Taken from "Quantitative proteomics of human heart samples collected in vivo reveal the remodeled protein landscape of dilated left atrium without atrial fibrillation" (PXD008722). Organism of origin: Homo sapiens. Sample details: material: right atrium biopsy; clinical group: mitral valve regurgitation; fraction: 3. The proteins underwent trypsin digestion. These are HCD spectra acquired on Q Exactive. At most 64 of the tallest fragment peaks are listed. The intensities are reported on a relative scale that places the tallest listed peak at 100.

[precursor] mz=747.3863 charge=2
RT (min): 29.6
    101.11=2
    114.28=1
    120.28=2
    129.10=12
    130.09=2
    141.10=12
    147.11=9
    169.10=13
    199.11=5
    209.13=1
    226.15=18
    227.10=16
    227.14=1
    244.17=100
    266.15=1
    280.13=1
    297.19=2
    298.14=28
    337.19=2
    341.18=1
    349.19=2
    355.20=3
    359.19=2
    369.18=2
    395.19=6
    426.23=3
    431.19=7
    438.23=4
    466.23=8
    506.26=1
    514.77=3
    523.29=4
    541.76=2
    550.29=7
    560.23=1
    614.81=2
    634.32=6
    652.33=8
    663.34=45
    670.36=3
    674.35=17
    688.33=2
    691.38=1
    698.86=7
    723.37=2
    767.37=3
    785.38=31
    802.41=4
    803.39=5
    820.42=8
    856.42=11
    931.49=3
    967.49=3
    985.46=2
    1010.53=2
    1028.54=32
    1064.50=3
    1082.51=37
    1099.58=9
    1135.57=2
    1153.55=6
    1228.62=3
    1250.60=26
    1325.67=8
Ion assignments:
m/z 147.11: y1 +K
m/z 244.17: y2 +P
m/z 359.19: y3 +D
m/z 506.26: y4 +F
m/z 674.35: y6 +PA
m/z 803.39: y7 +E
m/z 931.49: y8 +K
m/z 1028.54: y9 +P
m/z 514.77: y9^2
m/z 1099.58: y10 +A
m/z 550.29: y10^2
m/z 1228.62: y11 +E
m/z 614.81: y11^2
m/z 1325.67: y12 +P
m/z 663.34: y12^2
m/z 698.86: y13^2 +A
m/z 169.10: b2 +PA
m/z 266.15: b3 +P
m/z 395.19: b4 +E
m/z 466.23: b5 +A
m/z 691.38: b7 +PK
m/z 820.42: b8 +E
m/z 1135.57: b11 +PAF
m/z 1250.60: b12 +D
m/z 129.10: y1-18
m/z 130.09: y1-17
m/z 226.15: y2-18
m/z 227.14: y2-17
m/z 341.18: y3-18
m/z 785.38: y7-18
m/z 1010.53: y9-18
m/z 337.19: b7-18^2
m/z 802.41: b8-18
m/z 141.10: a2
m/z 438.23: a5
m/z 199.11: internal PE-28
m/z 227.10: internal PE
m/z 280.13: internal APE-18
m/z 297.19: internal APK
m/z 298.14: internal APE
m/z 355.20: internal PKE
m/z 369.18: internal APEA
m/z 426.23: internal EAPK
m/z 431.19: internal PAFD
m/z 523.29: internal PEAPK
m/z 652.33: internal PEAPKE
m/z 670.36: internal PKEPAF
m/z 101.11: immonium K
Candidate: PAPEAPKEPAFDPK
Estimated confidence: very high
PTMs: none | Chemical formula: C69H104N16O21 | Share of listed intensity explained: 86% | Order not shown by the fragments: P9-A10